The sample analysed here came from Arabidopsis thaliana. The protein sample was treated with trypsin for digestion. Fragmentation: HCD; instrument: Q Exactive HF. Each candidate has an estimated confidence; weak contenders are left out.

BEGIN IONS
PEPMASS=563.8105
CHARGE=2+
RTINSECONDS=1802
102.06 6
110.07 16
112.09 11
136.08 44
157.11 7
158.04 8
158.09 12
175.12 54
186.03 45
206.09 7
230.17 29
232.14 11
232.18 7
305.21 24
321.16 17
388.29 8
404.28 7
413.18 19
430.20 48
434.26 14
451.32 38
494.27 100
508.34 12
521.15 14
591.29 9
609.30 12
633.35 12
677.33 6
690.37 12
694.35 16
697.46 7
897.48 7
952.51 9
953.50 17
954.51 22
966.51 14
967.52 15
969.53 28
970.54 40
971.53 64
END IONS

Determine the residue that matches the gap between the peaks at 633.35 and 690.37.
Delta = 57.02; match: glycine (G) (residue mass 57.02).

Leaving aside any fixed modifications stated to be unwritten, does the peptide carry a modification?
Yes, the peptide bears a TMTpro tag on the N-terminus and deamidation on N3.

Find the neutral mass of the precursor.
1125.606 Da, found by subtracting 1.00728 from the m/z and multiplying the difference by 2.

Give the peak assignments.
175.12 y1 +R, 494.27 y4 +GVY, 609.30 y5 +N[Deamidated], 404.28 b1 +[TMTpro]-V, 633.35 b3 +NN[Deamidated], 690.37 b4 +G, 952.51 b6 +VY, 157.11 y1-H2O, 158.09 y1-NH3, 321.16 y2-NH3, 112.09 R-NH3 immonium, 136.08 Y immonium, 305.21 tag ion

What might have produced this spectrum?
[TMTpro]-VNN[Deamidated]GVYR - 99%

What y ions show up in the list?
y1, y4 and y5.